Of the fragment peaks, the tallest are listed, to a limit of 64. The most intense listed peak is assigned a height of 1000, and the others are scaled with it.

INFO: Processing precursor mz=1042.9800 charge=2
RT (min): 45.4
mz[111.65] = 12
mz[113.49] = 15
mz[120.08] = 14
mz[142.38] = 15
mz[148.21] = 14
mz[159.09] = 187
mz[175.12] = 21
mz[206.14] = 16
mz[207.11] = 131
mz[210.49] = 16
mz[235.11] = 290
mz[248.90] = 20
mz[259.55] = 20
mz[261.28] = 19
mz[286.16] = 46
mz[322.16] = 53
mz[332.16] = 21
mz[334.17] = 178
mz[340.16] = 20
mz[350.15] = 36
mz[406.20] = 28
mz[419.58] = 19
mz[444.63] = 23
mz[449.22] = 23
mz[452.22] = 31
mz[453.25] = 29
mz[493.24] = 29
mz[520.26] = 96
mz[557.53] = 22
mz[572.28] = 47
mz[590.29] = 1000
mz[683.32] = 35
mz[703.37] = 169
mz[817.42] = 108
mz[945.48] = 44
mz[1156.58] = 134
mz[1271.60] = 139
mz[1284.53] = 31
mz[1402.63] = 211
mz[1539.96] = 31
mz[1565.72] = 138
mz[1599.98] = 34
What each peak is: y_1 at 175.12; y_4 at 406.20; y_5 at 493.24; y_6 at 590.29; y_7 at 703.37; y_8 at 817.42; y_9 at 945.48; y_11 at 1156.58; y_12 at 1271.60; y_13 at 1402.63; y_14 at 1565.72; b_2 at 235.11; b_3 at 334.17; b_4 at 520.26; b_5 at 683.32; y_3-NH3 at 332.16; y_6-H2O at 572.28; a_2 at 207.11; internal VW at 286.16; internal WY-CO at 322.16; internal NPQ at 340.16; internal WY at 350.15; internal VWY at 449.22; internal PQNL at 453.25; Imm-F at 120.08; Imm-W at 159.09
Peptide matches:
- SFVWYMDNPQNLPSGSSR | 99%
PTMs: none
Molecular formula: C92H133N25O29S
Theoretical neutral mass: 2083.9422 Da
Source protein: Pleckstrin homology domain-containing family A member 1 (PLEKHA1, Q9HB21)
Residues: 38-55
Protein's organism: Homo sapiens
Observed mass: 2083.945 Da

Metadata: The sample analysed here came from Homo sapiens. Spectra were acquired by HCD fragmentation.